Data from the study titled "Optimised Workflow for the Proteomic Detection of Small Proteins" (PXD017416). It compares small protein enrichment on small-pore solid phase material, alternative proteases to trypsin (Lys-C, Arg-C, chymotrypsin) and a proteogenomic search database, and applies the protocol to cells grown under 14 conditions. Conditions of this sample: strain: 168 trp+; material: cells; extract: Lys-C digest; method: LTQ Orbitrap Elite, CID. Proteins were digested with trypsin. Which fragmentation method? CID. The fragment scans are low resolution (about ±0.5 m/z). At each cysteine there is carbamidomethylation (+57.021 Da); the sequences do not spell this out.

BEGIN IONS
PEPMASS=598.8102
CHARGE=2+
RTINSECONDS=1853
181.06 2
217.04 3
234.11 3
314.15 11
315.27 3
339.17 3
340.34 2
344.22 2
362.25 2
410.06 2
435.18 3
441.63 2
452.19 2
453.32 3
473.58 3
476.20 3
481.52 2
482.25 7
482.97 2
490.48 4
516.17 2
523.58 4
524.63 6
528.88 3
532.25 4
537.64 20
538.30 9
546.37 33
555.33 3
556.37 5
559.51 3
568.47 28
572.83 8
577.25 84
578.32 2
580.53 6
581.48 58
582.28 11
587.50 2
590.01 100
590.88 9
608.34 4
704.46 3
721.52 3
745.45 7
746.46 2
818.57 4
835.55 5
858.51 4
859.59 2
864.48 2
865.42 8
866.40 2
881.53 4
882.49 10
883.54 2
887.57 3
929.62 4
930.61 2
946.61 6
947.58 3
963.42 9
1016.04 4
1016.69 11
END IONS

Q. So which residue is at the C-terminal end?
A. Serine, written S.

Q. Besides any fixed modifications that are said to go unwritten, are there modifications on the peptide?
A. Yes, it bears carbamylation on the N-terminus.

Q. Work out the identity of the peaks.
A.
234.11	y2 +QS
362.25	y3 +Q
476.20	y4 +N
745.45	y6 +RL
858.51	y7 +L
929.62	y8 +A
1016.69	y9 +S
339.17	b3 +(+43.01)-HSA
608.34	b5 +LR
721.52	b6 +L
835.55	b7 +N
963.42	b8 +Q
546.37	b9++ +Q
344.22	y3-H2O
704.46	b6-NH3
818.57	b7-NH3
946.61	b8-NH3
590.01	parent-H2O++
746.46	y6 13C
859.59	y7 13C
930.61	y8 13C
947.58	b8-NH3 13C

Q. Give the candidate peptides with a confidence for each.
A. (+43.01)-HSALRLNQQS
Confidence: 0.90
Not ruled out: none close

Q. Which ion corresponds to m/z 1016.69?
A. mz=1016.69; ion=y9; description=the last 9 residues (SALRLNQQS), charge 1+